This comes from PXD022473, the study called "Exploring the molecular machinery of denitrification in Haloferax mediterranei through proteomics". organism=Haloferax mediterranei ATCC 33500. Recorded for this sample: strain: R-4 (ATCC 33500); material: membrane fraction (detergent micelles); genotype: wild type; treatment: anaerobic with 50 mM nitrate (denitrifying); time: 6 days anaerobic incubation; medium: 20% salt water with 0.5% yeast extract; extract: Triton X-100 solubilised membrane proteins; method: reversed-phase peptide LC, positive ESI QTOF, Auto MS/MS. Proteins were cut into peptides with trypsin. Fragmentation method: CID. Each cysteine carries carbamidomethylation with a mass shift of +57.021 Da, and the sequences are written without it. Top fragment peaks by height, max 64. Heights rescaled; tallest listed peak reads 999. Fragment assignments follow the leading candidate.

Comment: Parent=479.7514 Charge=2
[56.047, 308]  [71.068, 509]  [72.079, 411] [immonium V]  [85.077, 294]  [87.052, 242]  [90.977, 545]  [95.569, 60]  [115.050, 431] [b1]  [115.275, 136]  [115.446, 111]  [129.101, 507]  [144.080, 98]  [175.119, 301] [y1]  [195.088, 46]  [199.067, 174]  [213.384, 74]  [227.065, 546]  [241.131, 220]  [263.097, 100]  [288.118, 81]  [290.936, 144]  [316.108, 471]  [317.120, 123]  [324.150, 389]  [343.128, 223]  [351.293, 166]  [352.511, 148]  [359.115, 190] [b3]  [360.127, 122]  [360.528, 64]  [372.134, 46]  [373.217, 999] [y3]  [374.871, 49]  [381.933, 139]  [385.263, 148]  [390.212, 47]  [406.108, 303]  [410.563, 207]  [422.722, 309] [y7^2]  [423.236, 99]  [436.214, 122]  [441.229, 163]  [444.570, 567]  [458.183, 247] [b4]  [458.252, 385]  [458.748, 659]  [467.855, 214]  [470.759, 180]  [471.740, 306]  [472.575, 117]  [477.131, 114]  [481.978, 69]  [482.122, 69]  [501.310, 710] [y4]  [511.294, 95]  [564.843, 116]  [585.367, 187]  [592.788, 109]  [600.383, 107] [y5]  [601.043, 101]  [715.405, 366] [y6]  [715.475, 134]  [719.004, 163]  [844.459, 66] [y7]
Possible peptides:
1. (+43.01)-AEDVKPTR - 0.90
Modified residues: carbamylation on the N-terminus
Monoisotopic mass: 957.4880 Da
Mass error: +0.3 ppm
Explained intensity: 28%
Cleavages seen: 6 of 7
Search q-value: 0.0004
Protein: A-type ATP synthase subunit D (atpD, I3R1D4)
Protein positions: 2-9
Observed mass: 957.488 Da
Order taken from the database: P6-T7